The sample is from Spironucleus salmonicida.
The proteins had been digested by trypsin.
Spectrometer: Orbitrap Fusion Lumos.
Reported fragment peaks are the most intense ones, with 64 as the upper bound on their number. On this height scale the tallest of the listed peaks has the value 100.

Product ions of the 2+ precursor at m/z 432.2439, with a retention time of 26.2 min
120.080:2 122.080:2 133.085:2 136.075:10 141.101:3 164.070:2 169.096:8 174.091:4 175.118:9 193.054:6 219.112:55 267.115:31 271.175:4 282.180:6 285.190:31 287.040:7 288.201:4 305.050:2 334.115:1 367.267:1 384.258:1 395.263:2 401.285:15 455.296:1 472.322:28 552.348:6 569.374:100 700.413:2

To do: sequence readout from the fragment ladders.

Precursor: m/z 432.2439; charge: 2+; neutral mass: 862.473 Da.

y ladder as read from the C-terminus, with water plus a proton (19.018) as the base:
y1 175.118: +156.100 = R
y2 288.201: +113.083 = L/I
y3 401.285: +113.084 = L/I
y4 472.322: +71.037 = A
y5 569.374: +97.052 = P
y6 700.413: +131.039 = M
How far from the last y ion to MH+? 163.07 = Y

For the matched peptide, YMPAILR, the calculated mass is 862.473 Da. Note that the steps do not separate L from I.

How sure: very high, 99%
Fragment assignments:
y5: 569.374
y5(2+): 285.190
a2: 267.115
y4: 472.322
y3: 401.285
immonium Y: 136.075
y1: 175.118
int PA: 169.096
int PAI: 282.180
y5-NH3: 552.348
y2: 288.201
y2-NH3: 271.175
int PA-CO: 141.101
int PAIL: 395.263
y6: 700.413
y4-NH3: 455.296
y3-NH3: 384.258